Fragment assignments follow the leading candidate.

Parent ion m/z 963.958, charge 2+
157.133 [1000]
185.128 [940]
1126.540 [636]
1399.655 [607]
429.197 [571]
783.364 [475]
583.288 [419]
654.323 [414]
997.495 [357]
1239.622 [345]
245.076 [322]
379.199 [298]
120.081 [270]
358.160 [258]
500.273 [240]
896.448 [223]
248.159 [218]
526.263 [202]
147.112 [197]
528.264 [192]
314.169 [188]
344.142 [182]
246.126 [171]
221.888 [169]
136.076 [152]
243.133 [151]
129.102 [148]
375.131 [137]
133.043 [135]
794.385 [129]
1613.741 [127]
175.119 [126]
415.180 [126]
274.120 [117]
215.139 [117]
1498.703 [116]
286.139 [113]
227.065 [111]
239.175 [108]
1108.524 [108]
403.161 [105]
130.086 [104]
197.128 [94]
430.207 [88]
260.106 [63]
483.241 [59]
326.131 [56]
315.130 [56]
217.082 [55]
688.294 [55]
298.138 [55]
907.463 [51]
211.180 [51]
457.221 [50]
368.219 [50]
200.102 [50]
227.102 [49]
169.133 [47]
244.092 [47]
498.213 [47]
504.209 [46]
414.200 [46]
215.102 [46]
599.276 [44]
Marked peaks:
- 147.11: y1 +K
- 248.16: y2 +T
- 379.20: y3 +M
- 526.26: y4 +F
- 583.29: y5 +G
- 654.32: y6 +A
- 783.36: y7 +E
- 896.45: y8 +I
- 997.50: y9 +T
- 1126.54: y10 +E
- 1239.62: y11 +I
- 1399.66: y12 +C[Carbamidomethyl]
- 1613.74: y14 +DV
- 185.13: b2 +AL
- 314.17: b3 +E
- 429.20: b4 +D
- 528.26: b5 +V
- 688.29: b6 +C[Carbamidomethyl]
- 129.10: y1-H2O
- 130.09: y1-NH3
- 1108.52: y10-H2O
- 157.13: a2
- 197.13: TI-H2O internal
- 215.10: DV internal
- 215.14: TI internal
- 217.08: ED-CO internal
- 227.07: ED-H2O internal
- 243.13: LE internal
- 245.08: ED internal
- 246.13: C[Carbamidomethyl]I-CO internal
- 260.11: VC[Carbamidomethyl] internal
- 274.12: C[Carbamidomethyl]I internal
- 326.13: EDV-H2O internal
- 344.14: EDV internal
- 358.16: LED internal
- 375.13: DVC[Carbamidomethyl] internal
- 403.16: C[Carbamidomethyl]IE internal
- 504.21: C[Carbamidomethyl]IET internal
- 120.08: immonium F
- 133.04: immonium C(cam)
Rank 1: ALEDVC[Carbamidomethyl]IETIEAGFMTK 0.99
Elemental formula: C83H135N19O29S2; Calculated mass: 1925.9115 Da; Explained intensity: 83%; Bonds covered: 15 of 16; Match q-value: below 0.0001; From protein: Isocitrate dehydrogenase [NADP] cytoplasmic (Idh1, O88844); Species: Mus musculus; Observed mass: 1925.901 Da

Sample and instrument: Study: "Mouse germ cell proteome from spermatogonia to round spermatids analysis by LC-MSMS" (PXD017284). Species: Mus musculus. Recorded for this sample: material: male germ cells; fraction: fraction 1. The digesting enzyme was trypsin. Run on Q Exactive HF, fragmented with HCD.